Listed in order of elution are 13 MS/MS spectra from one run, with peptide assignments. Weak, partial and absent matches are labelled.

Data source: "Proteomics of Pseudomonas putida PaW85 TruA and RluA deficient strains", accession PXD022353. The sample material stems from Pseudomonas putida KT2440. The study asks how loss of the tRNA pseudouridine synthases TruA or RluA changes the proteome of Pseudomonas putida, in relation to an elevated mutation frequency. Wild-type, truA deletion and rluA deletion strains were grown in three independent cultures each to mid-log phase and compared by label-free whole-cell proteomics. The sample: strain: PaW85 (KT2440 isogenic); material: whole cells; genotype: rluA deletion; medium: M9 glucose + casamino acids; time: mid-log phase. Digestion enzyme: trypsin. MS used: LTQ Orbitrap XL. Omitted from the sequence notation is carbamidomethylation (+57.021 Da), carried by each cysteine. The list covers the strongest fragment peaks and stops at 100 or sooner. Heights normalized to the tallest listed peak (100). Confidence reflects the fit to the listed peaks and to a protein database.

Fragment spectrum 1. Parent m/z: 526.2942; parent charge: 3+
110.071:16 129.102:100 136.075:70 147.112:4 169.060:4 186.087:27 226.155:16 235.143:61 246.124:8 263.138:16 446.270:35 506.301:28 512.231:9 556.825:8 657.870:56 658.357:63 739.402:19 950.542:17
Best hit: VYTTTPKKPN[Deamidated]SALR (prob. 90%)
Intensity explained: 55%; Protein: Small ribosomal subunit protein uS12 (rpsL, Q88QP0)
Fragment ions: 136.075 Imm-Y; 235.143 a(2); 657.870 y(12)^2; 446.270 y(4); 506.301 y(9)^2; 739.402 y(13)^2; 226.155 int(PK); 263.138 b(2); 556.825 y(10)^2

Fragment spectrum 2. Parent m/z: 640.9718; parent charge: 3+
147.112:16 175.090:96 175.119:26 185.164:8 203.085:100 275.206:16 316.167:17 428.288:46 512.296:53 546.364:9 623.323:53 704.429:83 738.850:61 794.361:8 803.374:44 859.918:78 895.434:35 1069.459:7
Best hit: MALEGKDDN[Ammonia-loss]EMGTTAVKK (prob. 35%)
Fragment ions: 203.085 b(2); 175.090 a(2); 704.429 y(7); 859.918 y(16)^2; 738.850 y(14)^2; 428.288 y(4)-17; 803.374 y(15)^2; 895.434 y(17)^2; 316.167 b(3); 275.206 y(2); 147.112 y(1); 546.364 y(5); 794.361 y(15)-18^2

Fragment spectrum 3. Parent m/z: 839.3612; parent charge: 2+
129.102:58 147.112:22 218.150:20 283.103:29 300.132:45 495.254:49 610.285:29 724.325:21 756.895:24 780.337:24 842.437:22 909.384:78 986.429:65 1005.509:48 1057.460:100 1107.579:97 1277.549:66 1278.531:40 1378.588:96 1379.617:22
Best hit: NGQTGYAFDNN[Deamidated]GGYAK (prob. 98%)
Intensity explained: 63%; Protein: Outer-membrane porin E (oprE, Q88R99)
Fragment ions: 1057.460 y(10); 1378.588 y(13); 1277.549 y(12); 986.429 y(9); 129.102 y(1)-18; 495.254 y(5); 300.132 b(3); 283.103 b(3)-17; 610.285 y(6); 147.112 y(1); 724.325 y(7); 218.150 y(2)

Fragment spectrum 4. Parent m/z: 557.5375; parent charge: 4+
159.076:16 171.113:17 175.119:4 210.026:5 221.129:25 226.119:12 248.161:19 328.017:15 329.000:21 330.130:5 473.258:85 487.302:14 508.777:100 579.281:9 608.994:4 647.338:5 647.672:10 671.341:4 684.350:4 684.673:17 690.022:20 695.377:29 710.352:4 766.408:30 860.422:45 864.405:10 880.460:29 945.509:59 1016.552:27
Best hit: GTQDLRVDFADKNAGYNLTK via the M+1 peak (prob. 90%)
Intensity explained: 26%; Protein: Uncharacterized protein (PP_2294, Q88KJ6)
Fragment ions: 766.408 y(7); 880.460 y(8); 695.377 y(6); 690.022 y(18)^3; 248.161 y(2); 159.076 b(2); 647.672 y(17)^3 M+1; 647.338 y(17)^3; 671.341 b(6); 608.994 y(16)^3

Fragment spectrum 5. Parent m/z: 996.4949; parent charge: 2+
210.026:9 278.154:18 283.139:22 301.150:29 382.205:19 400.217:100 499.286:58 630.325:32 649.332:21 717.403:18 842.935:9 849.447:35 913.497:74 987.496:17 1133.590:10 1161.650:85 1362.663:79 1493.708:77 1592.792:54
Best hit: N[Deamidated]GKVVMGGDGQVSLGNTVMK (prob. 85%)
Intensity explained: 75%; Protein: ATP-dependent protease subunit HslV (hslV, Q88D28)
Fragment ions: 400.217 b(4); 1362.663 y(14); 1493.708 y(15); 499.286 b(5); 1592.792 y(16); 849.447 y(8); 630.325 b(6); 301.150 b(3); 283.139 b(3)-18; 649.332 y(6); 382.205 b(4)-18; 278.154 y(2); 987.496 p-18^2; 1133.590 y(11)

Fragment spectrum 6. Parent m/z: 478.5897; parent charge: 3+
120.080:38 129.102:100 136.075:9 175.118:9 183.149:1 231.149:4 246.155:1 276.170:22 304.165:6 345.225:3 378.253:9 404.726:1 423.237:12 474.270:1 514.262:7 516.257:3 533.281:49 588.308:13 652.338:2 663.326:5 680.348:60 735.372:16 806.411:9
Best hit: LSAQNIAFNEVAR via the M+1 peak (prob. 99%)
Intensity explained: 26%; Protein: Homoserine O-succinyltransferase (metXS, Q88CT3)
Fragment ions: 120.080 Imm-F; 735.372 y(6); 588.308 y(5); 175.118 y(1); 806.411 y(7); 514.262 b(5); 345.225 y(3); 474.270 y(4); 246.155 y(2)

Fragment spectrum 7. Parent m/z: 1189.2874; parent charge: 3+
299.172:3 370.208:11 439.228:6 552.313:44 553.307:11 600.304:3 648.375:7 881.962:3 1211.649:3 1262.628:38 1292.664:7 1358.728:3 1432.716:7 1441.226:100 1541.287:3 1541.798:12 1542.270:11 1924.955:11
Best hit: LANALSIPFIPADTSKPGYTVDHSGNLAIVGPDGR via the M+2 peak (prob. 60%)
Fragment ions: 1441.226 y(28)^2; 552.313 b(6)-18; 1262.628 y(25)^2; 1541.798 y(30)^2 M+1; 370.208 b(4); 1924.955 y(19); 1292.664 y(13); 1432.716 y(28)-17^2; 600.304 y(6); 1541.287 y(30)^2; 299.172 b(3)

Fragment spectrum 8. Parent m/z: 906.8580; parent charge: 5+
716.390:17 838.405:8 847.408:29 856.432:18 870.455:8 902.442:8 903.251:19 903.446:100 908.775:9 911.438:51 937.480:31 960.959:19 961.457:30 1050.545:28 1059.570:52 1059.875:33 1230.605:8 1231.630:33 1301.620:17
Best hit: LSTNHGDIVLQLDAEKAPLTTENFVQYVKDGHYN[Deamidated]GTVFHR via the M+2 peak (prob. 60%)
Fragment ions: 911.438 y(15)^2; 937.480 b(9); 961.457 y(16)^2 M+1; 847.408 y(14)^2; 1050.545 b(10); 960.959 y(16)^2; 716.390 y(6); 902.442 y(15)-18^2; 838.405 b(8)

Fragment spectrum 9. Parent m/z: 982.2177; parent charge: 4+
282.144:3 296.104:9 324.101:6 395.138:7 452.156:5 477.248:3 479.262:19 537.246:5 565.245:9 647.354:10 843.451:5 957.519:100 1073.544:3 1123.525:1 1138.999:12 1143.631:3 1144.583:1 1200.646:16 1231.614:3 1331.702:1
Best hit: CYAGIYQATIEDCKVNGAFDPTTM[Oxidation]GSVPNVGLMAQK via the M+3 peak (prob. 80%) / CYAGIYQATIEDCKVN[Deamidated]GAFDPTTM[Oxidation]GSVPNVGLMAQK via the M+2 peak (prob. 10%)
Protein: Isocitrate dehydrogenase [NADP] (idh, Q88FS1)
Fragment ions (first sequence): 957.519 y(9); 479.262 y(9)^2; 1200.646 y(12); 1138.999 b(20)^2; 647.354 y(6); 296.104 a(2); 565.245 b(5); 395.138 b(3); 324.101 b(2); 537.246 a(5); 452.156 b(4); 477.248 y(4); 1123.525 b(10)-18

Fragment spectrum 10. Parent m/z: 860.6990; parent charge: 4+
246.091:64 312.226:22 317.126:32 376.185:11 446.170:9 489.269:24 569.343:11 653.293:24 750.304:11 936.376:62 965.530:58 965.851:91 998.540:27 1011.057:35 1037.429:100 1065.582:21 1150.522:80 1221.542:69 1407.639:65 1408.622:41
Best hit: MNAEVGGHLMAGHIATTAEIVELSIKETGAFIK via the M+1 peak (prob. 60%)
Fragment ions: 1150.522 b(12)-18; 246.091 b(2); 965.530 y(28)^3; 1011.057 y(19)^2; 317.126 b(3); 998.540 y(29)^3; 653.293 b(13)^2; 446.170 b(4)

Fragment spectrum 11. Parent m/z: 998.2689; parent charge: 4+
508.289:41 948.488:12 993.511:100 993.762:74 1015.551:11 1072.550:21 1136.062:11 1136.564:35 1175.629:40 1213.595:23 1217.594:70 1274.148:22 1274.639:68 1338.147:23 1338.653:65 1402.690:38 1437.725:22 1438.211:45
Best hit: QAHQPVILGAVAQQLYQAMSLRGEGGKDFSAIVEGYR via the M+2 peak (prob. 55%)
Fragment ions: 993.511 p-17^4; 993.762 p-17^4 M+1; 1217.594 y(22)^2; 1274.639 y(23)^2 M+1; 1338.653 y(24)^2 M+1; 508.289 b(10)^2; 1136.564 y(21)^2 M+1; 1338.147 y(24)^2; 1437.725 y(26)^2; 1274.148 y(23)^2; 1136.062 y(21)^2; 1015.551 b(10)

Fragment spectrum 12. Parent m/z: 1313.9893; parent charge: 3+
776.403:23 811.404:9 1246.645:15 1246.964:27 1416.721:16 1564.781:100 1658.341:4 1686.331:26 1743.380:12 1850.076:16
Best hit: NSPGVLGWPQAPSDWVRPGLMLYGATPFEVAQAEAAR via the M+1 peak (prob. 55%)
Fragment ions: 1564.781 y(29)^2; 1686.331 y(31)^2; 1416.721 y(26)^2; 811.404 b(8)

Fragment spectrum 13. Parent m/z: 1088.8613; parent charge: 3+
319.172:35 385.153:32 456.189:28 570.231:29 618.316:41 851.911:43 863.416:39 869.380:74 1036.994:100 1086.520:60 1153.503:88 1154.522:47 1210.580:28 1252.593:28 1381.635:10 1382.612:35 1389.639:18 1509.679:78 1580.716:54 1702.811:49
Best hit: EGVSLVVDPM[Oxidation]SFQYLAGAEVDYQEGLEGSR via the M+3 peak (prob. 60%)
Fragment ions: 1153.503 y(10); 1509.679 y(14); 1580.716 y(15); 618.316 y(6); 319.172 y(3); 1252.593 y(11); 1381.635 y(12)